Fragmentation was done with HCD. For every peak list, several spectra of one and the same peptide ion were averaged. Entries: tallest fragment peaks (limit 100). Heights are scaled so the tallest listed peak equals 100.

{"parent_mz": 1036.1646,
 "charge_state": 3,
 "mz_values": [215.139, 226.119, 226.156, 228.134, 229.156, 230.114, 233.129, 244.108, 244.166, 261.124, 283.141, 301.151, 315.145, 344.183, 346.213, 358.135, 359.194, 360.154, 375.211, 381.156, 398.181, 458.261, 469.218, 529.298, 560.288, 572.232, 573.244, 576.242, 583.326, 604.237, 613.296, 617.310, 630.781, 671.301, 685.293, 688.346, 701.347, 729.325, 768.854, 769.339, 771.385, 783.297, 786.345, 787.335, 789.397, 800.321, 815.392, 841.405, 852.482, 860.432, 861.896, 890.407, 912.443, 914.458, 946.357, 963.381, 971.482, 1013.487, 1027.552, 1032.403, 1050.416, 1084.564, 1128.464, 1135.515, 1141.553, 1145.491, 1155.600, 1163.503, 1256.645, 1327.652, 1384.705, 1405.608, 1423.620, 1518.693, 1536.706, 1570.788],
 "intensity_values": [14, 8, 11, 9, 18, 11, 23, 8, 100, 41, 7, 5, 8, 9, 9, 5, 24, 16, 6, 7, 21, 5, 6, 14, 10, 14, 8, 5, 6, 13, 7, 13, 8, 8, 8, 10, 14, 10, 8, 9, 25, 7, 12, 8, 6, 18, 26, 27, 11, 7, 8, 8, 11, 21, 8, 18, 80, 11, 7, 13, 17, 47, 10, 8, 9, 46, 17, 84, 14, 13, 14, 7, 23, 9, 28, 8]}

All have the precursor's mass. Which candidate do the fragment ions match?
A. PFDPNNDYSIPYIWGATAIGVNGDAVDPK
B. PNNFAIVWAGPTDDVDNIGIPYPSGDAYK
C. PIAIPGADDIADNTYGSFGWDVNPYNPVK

A
Ion types: b and y; matched: 21 for A, 1 for B and 1 for C.

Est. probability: 0.99
Fragment assignments: y2-H2O 226.156, int(GAT) 230.114, int(PY-CO) 233.129, int(WG) 244.108, y2 244.166, int(PY) 261.124, int(GATA) 301.151, int(WGA) 315.145, int(NGDA) 358.135, y3 359.194, b3 360.154, y4 458.261, y5 529.298, int(PYIW) 560.288, int(PNNDY) 604.237, int(PYIWG) 617.310, b6 685.293, int(PYIWGA) 688.346, y7 701.347, b7-NH3 783.297, b7 800.321, y8 815.392, y9 914.458, b8-NH3 946.357, b8 963.381, y10 971.482, b9-H2O 1032.403, b9 1050.416, y11 1084.564, a10 1135.515, b10-H2O 1145.491, y12 1155.600, b10 1163.503, y13 1256.645, y15 1384.705, b12-H2O 1405.608, b12 1423.620, b13-H2O 1518.693, b13 1536.706, y16 1570.788